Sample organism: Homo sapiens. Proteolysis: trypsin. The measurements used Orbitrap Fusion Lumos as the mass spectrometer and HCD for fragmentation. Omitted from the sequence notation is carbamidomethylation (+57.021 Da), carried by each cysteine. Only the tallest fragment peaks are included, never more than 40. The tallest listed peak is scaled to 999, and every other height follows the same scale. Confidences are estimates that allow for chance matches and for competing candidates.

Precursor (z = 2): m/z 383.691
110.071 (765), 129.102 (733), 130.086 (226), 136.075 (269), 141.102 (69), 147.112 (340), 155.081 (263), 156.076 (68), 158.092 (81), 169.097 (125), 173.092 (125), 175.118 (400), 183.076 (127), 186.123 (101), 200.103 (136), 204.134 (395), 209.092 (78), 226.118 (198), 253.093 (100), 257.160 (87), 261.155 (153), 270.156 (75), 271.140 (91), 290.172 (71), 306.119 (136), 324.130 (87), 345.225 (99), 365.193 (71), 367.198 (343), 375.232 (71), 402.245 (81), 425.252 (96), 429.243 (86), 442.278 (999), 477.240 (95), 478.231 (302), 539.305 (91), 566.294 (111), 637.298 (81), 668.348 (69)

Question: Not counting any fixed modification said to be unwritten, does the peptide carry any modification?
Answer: The answer is no.

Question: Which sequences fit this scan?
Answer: EAAQYGK
Assignment confidence: 98%

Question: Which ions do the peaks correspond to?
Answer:
- y1-H2O, 129.10
- y2, 204.13
- y3, 367.20
- y1, 147.11
- y4-NH3, 478.23
- Imm-Y, 136.08
- y1-NH3, 130.09
- b2-H2O, 183.08
- a2, 173.09
- y5, 566.29
- y2-H2O, 186.12
- internal-AAQ, 271.14

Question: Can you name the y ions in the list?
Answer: y1, y2, y3 and y5.

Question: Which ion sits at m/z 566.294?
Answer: m/z 566.294, ion y5, the last 5 residues (AQYGK), charge 1+.